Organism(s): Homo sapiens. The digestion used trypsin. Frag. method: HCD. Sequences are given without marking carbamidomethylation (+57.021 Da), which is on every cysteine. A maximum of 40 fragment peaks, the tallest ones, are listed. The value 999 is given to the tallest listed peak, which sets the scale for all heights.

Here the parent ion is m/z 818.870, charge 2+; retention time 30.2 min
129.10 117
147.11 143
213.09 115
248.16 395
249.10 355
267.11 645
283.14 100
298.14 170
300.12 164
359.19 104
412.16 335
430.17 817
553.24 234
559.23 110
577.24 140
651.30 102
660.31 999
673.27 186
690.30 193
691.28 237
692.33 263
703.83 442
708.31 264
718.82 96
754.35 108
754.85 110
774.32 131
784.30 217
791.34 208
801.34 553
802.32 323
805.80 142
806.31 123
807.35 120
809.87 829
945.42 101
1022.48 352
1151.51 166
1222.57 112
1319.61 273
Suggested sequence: ETSPAESKDWEQ[Deamidated]TK
Confidence in the match: 99%
PTMs: deamidation on Q12
Explained intensity: 46%
Bond coverage: 9 of 13
Protein match: Calreticulin-3 (CALR3, Q96L12)
Location: 208-221
Taxon: Homo sapiens
Observed mass: 1635.725 Da
Order not fixed by the main ion series: A5-E6, S7-K8, W10-Q12
Labelled peaks:
mz,ion
660.31,y11(2+)
809.87,p-18(2+)
703.83,y12(2+)
248.16,y2
1022.48,y8
1319.61,y11
692.33,y5
298.14,PAE internal
300.12,b3-18
147.11,y1
807.35,y6
129.10,y1-18
213.09,b2-18
1222.57,y10
754.35,y13(2+)
359.19,y3-18
651.30,y11-18(2+)
945.42,b9